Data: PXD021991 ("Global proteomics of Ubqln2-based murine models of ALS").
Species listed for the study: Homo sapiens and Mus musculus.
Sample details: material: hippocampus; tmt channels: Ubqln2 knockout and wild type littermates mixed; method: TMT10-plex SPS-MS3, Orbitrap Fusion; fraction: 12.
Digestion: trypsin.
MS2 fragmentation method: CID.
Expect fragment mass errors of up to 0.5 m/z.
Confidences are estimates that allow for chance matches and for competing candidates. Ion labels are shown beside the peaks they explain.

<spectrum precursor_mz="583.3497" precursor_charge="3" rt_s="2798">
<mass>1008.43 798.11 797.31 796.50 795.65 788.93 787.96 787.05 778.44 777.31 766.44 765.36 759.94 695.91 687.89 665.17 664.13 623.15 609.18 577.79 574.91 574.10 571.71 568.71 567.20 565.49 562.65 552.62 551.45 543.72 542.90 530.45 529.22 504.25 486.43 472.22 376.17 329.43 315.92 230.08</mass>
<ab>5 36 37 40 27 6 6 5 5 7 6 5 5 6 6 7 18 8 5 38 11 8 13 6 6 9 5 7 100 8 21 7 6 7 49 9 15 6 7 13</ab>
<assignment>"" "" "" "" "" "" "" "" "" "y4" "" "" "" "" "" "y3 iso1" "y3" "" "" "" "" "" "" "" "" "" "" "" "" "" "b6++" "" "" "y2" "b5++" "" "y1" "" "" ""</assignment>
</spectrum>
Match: [+229.1629]-K[+229.1629]APSEIC[+57.0215]QK[+229.1629]
Certainty: high, 99%
PTMs: a TMT 6/10/11-plex tag on the N-terminus, a TMT 6/10/11-plex tag on K1, carbamidomethylation on C7 and a TMT 6/10/11-plex tag on K9
Formula: C68[13C]12H137N16[15N]3O21S
Monoisotopic mass: 1747.0271 Da
Precursor mass error: +0.1 ppm
Matched intensity: 21%
Cleavages seen: 4 of 8